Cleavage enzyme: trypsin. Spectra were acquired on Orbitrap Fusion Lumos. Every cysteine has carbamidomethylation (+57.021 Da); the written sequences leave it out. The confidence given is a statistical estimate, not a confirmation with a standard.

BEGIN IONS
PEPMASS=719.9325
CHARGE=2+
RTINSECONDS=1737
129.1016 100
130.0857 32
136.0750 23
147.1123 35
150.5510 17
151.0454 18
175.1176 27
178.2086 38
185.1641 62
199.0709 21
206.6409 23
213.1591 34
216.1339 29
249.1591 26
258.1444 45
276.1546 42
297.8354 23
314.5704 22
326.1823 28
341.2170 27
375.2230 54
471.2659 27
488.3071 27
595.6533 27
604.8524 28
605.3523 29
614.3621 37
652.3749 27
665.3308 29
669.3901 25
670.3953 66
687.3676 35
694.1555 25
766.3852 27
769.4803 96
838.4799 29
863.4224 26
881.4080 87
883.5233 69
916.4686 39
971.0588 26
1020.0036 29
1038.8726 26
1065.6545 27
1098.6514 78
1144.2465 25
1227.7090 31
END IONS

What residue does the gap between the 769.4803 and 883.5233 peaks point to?
A difference of 114.0430 is observed; it matches asparagine (N), residue mass 114.0429.

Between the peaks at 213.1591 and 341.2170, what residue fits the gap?
Difference 128.0579, in line with glutamine (Q) (residue mass 128.0586).

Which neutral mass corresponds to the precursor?
First m/z − 1.00728, then × 2: 1437.850 Da.

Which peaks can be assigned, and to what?
147.1123 y1 +K, 276.1546 y2 +E, 375.2230 y3 +V, 488.3071 y4 +L, 769.4803 y7 +PAL, 883.5233 y8 +N, 1098.6514 y10 +SK, 213.1591 b2 +VL, 341.2170 b3 +Q, 838.4799 b8, 129.1016 y1-H2O, 130.0857 y1-NH3, 258.1444 y2-H2O, 604.8524 y11-H2O++, 652.3749 b6-H2O, 185.1641 a2, 216.1339 int. SK, 605.3523 y11-H2O++ iso1

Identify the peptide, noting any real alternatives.
VLQSKNPALLVEK [confident]

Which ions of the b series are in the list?
b2, b3 and b8.

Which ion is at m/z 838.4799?
Peak at m/z 838.4799, assigned b8: the first 8 residues (VLQSKNPA), charge 1+.

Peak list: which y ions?
y1, y2, y3, y4, y7, y8 and y10.

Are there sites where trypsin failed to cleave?
1, on the C-terminal side of K5.